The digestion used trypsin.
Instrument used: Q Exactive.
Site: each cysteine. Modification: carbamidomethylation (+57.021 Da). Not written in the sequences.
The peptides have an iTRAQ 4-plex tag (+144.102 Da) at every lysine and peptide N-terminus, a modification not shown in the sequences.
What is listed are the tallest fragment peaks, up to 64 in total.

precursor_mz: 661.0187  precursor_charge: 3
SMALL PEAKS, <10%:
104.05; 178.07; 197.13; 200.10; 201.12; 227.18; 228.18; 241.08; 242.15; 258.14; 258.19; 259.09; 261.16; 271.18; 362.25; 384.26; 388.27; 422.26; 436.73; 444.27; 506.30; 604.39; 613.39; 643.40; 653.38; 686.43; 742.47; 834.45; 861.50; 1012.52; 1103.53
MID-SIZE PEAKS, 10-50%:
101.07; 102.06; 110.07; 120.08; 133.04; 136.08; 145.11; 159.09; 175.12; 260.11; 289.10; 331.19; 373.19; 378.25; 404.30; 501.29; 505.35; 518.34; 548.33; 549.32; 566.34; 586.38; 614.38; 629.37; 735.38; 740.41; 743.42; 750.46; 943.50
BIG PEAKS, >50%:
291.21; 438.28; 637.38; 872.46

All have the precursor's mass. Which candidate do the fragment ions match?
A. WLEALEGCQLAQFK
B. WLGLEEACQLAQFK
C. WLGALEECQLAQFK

WLGLEEACQLAQFK (B).

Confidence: 0.99
Assigned peaks: Q immonium at 101.07, E immonium at 102.06, F immonium at 120.08, C(cam) immonium at 133.04, intact tag at 145.11, W immonium at 159.09, AQ internal at 200.10, EE-H2O internal at 241.08, QL internal at 242.15, EE internal at 259.09, CQ internal at 289.10, y1 at 291.21, b1 at 331.19, y2 at 438.28, b2 at 444.27, b3 at 501.29, y3-H2O at 548.33, y3-NH3 at 549.32, y3 at 566.34, a4 at 586.38, b4 at 614.38, y4 at 637.38, b5 at 743.42, y5 at 750.46, y6-NH3 at 861.50, b6 at 872.46, b7 at 943.50, b8 at 1103.53